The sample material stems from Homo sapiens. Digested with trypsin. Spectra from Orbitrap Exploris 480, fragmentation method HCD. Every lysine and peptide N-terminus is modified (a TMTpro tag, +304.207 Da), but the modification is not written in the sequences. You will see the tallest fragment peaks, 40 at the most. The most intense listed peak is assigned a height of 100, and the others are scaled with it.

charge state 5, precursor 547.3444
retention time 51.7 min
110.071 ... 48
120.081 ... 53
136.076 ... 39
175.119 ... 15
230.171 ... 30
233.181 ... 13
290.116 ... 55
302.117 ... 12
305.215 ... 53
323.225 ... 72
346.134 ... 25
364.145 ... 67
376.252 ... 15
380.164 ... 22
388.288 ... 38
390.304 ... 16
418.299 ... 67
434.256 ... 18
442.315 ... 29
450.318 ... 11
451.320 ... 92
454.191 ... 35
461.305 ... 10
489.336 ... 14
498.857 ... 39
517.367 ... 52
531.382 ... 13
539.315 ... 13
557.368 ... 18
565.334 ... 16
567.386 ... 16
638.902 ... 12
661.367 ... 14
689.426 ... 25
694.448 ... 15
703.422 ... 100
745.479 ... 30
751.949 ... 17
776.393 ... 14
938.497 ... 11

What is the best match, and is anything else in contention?
1) LVIDVIRYEPPHIKK, probability 99%

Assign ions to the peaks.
[(110.071, "immonium H"), (136.076, "immonium Y"), (305.215, "whole tag"), (390.304, "a1"), (418.299, "b1"), (442.315, "y2(2+)"), (451.320, "y1"), (498.857, "y3(2+)"), (517.367, "b2"), (557.368, "b7(2+)"), (567.386, "y4(2+)"), (638.902, "b8(2+)"), (703.422, "b9(2+)"), (745.479, "b4"), (751.949, "b10(2+)")]